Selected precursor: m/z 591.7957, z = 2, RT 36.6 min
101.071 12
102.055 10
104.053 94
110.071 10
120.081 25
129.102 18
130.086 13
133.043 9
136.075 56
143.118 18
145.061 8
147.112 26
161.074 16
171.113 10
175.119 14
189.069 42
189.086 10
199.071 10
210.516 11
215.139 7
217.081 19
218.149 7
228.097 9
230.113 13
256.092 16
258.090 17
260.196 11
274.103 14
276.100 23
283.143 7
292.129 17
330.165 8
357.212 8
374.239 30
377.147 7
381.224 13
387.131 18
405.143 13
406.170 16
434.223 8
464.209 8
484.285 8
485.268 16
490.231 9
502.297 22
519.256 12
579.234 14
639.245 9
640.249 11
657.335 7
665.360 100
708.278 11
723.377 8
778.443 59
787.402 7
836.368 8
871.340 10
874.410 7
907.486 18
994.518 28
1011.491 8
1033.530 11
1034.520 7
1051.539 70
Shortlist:
  MGSEIYQNLK - confident
PTMs: none
Molecular formula: C51H83N13O17S
Explained intensity: 76%
Protein: Enolase (LOC116297526, A0A6P8I1G4)
Residues: 230-239
Order not shown by the fragments: none
Peak annotations:
imm Q 101.07
imm E 102.06
imm M 104.05
y1-H2O 129.10
y1-NH3 130.09
imm Y 136.08
internal GS 145.06
y1 147.11
a2 161.07
b2 189.07
internal SE-CO 189.09
internal SE-H2O 199.07
internal SE 217.08
internal GSE-H2O 256.09
b3-H2O 258.09
y2 260.20
internal GSE 274.10
b3 276.10
internal YQ 292.13
internal SEI 330.17
y3-NH3 357.21
y3 374.24
a4 377.15
b4-H2O 387.13
b4 405.14
internal YQN 406.17
y4-H2O 484.29
y4-NH3 485.27
y4 502.30
internal IYQN 519.26
y5 665.36
y6 778.44
y7 907.49
y8 994.52
y9-H2O 1033.53
y9-NH3 1034.52
y9 1051.54

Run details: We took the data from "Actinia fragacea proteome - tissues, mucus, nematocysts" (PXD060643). Source species: Actinia fragacea. Experimental condition: material: nematocysts; extract: SDT buffer protein extract, trypsin digest. The digestion used trypsin. The experiment used Q Exactive HF as its mass spectrometer.